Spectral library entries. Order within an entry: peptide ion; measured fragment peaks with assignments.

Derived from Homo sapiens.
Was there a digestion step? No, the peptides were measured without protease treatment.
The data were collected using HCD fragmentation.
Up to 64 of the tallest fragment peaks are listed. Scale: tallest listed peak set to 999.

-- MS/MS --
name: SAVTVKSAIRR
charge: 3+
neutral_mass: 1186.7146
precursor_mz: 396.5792
ProductMz	Abund	Ion
465.80	999	y8²⁺
129.10	792
110.07	779
515.33	692	y9²⁺
131.08	559	a2
175.12	357	y1
415.27	339	y7²⁺
540.24	337
159.08	303	b2
365.74	292	y6²⁺
173.13	212	VT-CO internal
477.24	145
585.35	133	y5-NH3
602.37	127	y5
512.24	125
240.14	118	b3-H2O
364.18	114
457.28	114	y8-NH3²⁺
440.19	111
201.12	111	VT internal
253.09	108
539.25	105
239.11	103
713.45	100	y6-NH3
550.85	97	y10²⁺
730.48	92	y6
325.15	92
132.10	90
143.12	83	AV-CO internal
506.82	80	y9-NH3²⁺
506.32	71	y9-H2O²⁺
545.77	71
470.27	71
343.89	68	y9³⁺
422.18	67
520.28	66
183.11	65	VT-H2O internal
260.20	64
456.79	63	y8-H2O²⁺
326.49	62
443.78	61
258.14	61	b3
357.23	60	y6-NH3²⁺
420.70	59
178.26	58
301.69	57	y5²⁺
339.15	56
511.26	53
644.30	49
756.47	47
493.30	45
521.25	43
213.12	42
272.13	41
425.21	40
536.73	40
255.11	40
536.82	39
147.11	38
211.12	38
542.34	38	y10-NH3²⁺
406.76	38	y7-NH3²⁺
171.11	38	AV internal
228.17	37	VK internal
How sure: 0.99

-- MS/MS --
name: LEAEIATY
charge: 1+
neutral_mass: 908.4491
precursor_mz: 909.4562
ProductMz	Abund	Ion
314.17	999	b3
243.13	812	b2
443.21	692	b4
201.09	477
178.27	300
215.14	293	a2
330.13	266	EAE internal
397.21	221
336.16	216	y3-H2O
514.25	211
415.22	209	a4
425.20	190	b4-H2O
286.18	187	a3
528.30	186	a5
891.52	179
385.21	177	AEIA internal
556.30	174	b5
469.23	147
376.11	128
286.14	126
283.13	124	y2
597.29	119
178.25	118
173.09	110
449.24	107	y4-H2O
136.08	103	imm. Y
890.51	102
227.18	101
245.08	98
491.15	96
846.43	94
312.12	93	EAE-H2O internal
183.08	93
206.11	93
296.16	89
465.27	87
316.27	86
268.17	85
699.28	84
379.20	82
486.26	80
647.38	79
269.15	78
407.19	78
221.66	76
648.60	75
384.24	73
311.19	73
565.92	73
524.09	71
335.82	64
111.41	41
136.06	39
113.45	38
138.40	36
127.21	35
113.58	30
113.79	29
How sure: 0.98

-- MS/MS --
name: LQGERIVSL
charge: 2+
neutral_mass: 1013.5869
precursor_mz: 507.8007
ProductMz	Abund	Ion
773.45	999	y7
674.40	327
451.75	321
884.49	259	y8-NH3
219.13	228	y2
131.12	202
242.15	171	b2
901.50	164	y8
796.47	152	b7
229.09	117
337.70	102
442.26	100	b8²⁺
787.48	94
132.10	83	y1
136.06	75
136.08	74
120.08	72
184.07	70
173.13	69
201.12	67	y2-H2O
225.12	65	b2-NH3
768.47	65	a7
697.40	64	b6
383.23	64
208.10	59
223.11	58
175.12	56
178.25	55
178.27	52
338.71	50
660.37	50
212.07	49
498.81	45
315.69	44
661.38	44
770.37	43
486.34	42
758.42	41
490.77	41
270.17	41
401.17	40
668.57	40
513.30	39
865.47	38
299.17	38	b3
451.51	38
491.23	38
422.70	37
883.50	37	b8
209.22	37
358.21	37
765.43	37
465.23	36
342.18	36
452.26	36
129.10	36
200.14	35
384.74	35
764.30	35
496.60	34
211.65	34
784.48	33
775.29	33
215.14	31
How sure: 0.99